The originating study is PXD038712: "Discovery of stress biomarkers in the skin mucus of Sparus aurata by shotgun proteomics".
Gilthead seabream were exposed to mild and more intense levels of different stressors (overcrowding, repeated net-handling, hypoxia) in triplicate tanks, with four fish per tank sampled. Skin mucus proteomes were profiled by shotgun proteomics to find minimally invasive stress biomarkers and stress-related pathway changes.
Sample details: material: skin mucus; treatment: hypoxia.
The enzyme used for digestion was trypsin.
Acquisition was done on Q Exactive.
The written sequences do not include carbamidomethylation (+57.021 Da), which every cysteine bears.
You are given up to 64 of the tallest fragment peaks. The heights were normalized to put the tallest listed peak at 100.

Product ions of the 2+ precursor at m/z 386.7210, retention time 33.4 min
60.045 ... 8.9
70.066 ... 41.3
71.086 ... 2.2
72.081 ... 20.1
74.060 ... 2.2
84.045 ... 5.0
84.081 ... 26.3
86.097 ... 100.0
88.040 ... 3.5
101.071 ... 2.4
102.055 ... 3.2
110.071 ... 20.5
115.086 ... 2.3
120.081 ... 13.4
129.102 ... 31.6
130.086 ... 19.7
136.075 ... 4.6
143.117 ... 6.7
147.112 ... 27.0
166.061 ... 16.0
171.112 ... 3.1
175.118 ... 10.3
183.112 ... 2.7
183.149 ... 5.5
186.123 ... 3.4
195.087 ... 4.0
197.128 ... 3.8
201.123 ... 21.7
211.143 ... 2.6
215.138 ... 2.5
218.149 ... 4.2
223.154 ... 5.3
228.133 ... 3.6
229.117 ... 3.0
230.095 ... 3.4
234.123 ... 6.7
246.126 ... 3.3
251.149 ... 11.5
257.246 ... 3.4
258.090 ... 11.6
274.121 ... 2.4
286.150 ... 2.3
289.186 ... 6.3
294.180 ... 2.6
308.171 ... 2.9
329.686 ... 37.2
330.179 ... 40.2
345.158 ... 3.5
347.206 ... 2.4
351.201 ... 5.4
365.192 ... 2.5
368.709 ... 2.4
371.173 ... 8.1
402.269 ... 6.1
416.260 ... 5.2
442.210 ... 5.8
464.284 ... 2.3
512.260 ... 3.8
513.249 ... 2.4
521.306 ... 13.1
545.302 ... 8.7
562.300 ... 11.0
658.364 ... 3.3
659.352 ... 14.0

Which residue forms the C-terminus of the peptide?
Lysine, written K.

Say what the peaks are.
147.112 -> y1 +K, 218.149 -> y2 +A, 289.186 -> y3 +A, 402.269 -> y4 +I, 562.300 -> y5 +C, 659.352 -> y6 +P, 330.179 -> y6++, 211.143 -> b2 +LP, 371.173 -> b3 +C, 129.102 -> y1-H2O, 130.086 -> y1-NH3, 201.123 -> y2-NH3, 183.149 -> a2, 230.095 -> internal-PC-CO, 246.126 -> internal-CI-CO, 258.090 -> internal-PC, 274.121 -> internal-CI, 345.158 -> internal-CIA, 442.210 -> internal-PCIA, 513.249 -> internal-PCIAA, 70.066 -> immonium P, 84.081 -> immonium K-NH3, 86.097 -> immonium L/I

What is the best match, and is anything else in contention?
{"LPCIAAK": "90%"}

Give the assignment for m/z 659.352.
The identity of the m/z 659.352 peak is y6: the last 6 residues (PCIAAK), charge 1+.

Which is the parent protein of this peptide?
Citrate synthase (CS, A0A0B4KJH3), residues 212 to 218.